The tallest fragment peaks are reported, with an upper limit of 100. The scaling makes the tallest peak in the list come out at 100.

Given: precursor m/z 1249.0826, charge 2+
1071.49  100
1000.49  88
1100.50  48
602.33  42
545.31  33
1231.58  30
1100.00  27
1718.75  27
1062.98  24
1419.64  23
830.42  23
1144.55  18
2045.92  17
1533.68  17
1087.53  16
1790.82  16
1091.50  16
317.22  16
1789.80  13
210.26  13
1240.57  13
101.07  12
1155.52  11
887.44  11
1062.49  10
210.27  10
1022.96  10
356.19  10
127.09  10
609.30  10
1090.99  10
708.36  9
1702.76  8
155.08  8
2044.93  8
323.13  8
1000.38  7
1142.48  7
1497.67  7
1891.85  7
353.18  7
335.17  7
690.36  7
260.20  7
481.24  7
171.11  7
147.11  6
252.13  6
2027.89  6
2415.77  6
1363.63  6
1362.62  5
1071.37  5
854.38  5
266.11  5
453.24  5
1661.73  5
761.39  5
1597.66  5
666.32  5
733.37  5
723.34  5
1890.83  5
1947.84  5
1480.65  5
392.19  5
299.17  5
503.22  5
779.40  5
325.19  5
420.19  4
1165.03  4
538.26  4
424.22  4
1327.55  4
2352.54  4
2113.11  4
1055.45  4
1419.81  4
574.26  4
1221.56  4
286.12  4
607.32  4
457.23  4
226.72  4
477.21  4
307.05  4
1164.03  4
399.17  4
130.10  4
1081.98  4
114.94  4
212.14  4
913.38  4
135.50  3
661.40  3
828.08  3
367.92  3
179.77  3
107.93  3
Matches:
1. GLQGPPGTAGQNGMSGSP(+15.99)GPMGPMGLK [99%]
Modifications: oxidation on P18
Observed mass: 2496.151 Da
Marked peaks: [(101.07, "imm Q"), (127.09, "int(GP-CO)"), (147.11, "y1"), (155.08, "int(GP)"), (171.11, "b2"), (252.13, "int(GPP)"), (260.20, "y2"), (286.12, "int(GPM)"), (299.17, "b3"), (317.22, "y3"), (353.18, "int(PPGT)"), (356.19, "b4"), (399.17, "int(P(+15.99)GPM)"), (424.22, "int(PPGTA)"), (453.24, "b5"), (481.24, "int(PPGTAG)"), (545.31, "y5"), (602.33, "y6"), (607.32, "b7"), (690.36, "b8-H2O"), (708.36, "b8"), (733.37, "y7"), (761.39, "b9-H2O"), (779.40, "b9"), (830.42, "y8"), (887.44, "y9"), (1000.49, "y10"), (1022.96, "y22++"), (1062.49, "y23-H2O++"), (1062.98, "y23-NH3++"), (1071.49, "y23++"), (1087.53, "y11"), (1090.99, "y24-H2O++"), (1091.50, "y24-NH3++"), (1100.00, "y24++"), (1100.50, "y24++ isotope"), (1144.55, "y12"), (1155.52, "y25-NH3++"), (1164.03, "y25++"), (1231.58, "y13"), (1240.57, "precursor-NH3++"), (1362.62, "y14"), (1363.63, "y14 isotope"), (1419.64, "y15"), (1480.65, "b17-NH3"), (1497.67, "b17"), (1533.68, "y16"), (1661.73, "y17"), (1718.75, "y18"), (1789.80, "y19"), (1890.83, "y20"), (2027.89, "y22-NH3"), (2044.93, "y22"), (2045.92, "y22 isotope")]

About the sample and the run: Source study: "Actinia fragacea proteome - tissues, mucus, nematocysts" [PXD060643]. Source species: Actinia fragacea. Sample conditions: material: nematocysts; extract: SDT buffer protein extract, trypsin digest. Proteins were proteolysed with trypsin. Data were collected on Q Exactive HF.